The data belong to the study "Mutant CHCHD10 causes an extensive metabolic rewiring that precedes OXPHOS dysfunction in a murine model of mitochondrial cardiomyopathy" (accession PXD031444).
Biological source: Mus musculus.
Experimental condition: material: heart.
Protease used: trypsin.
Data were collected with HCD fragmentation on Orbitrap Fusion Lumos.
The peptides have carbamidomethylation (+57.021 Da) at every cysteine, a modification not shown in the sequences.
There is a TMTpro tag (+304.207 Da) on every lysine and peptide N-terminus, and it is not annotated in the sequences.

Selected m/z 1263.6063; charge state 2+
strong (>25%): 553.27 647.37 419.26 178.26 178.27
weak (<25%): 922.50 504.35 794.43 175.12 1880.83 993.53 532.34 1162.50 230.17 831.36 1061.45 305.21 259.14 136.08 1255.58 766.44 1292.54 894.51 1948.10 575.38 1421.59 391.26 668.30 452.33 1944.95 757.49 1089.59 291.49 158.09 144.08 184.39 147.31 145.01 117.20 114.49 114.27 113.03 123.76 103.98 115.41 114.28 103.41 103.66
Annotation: 553.27 y5 | 647.37 b3 | 419.26 b1 | 922.50 b5 | 504.35 a2 | 794.43 b4 | 175.12 y1 | 993.53 b6 | 532.34 b2 | 1162.50 y10 | 831.36 y7 | 1061.45 y9 | 305.21 tag ion | 259.14 y2-NH3 | 136.08 imm Y | 766.44 a4 | 391.26 a1 | 668.30 y6 | 1089.59 b7-NH3 | 158.09 y1-NH3
Possible identities: {"NLDFQALEETTEYDGGYTR": "99%"}
Mods: only the fixed ones
Elemental formula: C104[13C]7H165N25[15N]2O40
Monoisotopic mass: 2525.1883 Da
Explained intensity: 66%
Cleavages seen: 12 of 18
From protein: Ubiquitin-protein ligase E3A (Ube3a, O08759)
Position in protein: 759-777
Precursor neutral mass: 2525.198 Da
Stretches of unproven order: L7-E9, T11-E12, G15-T18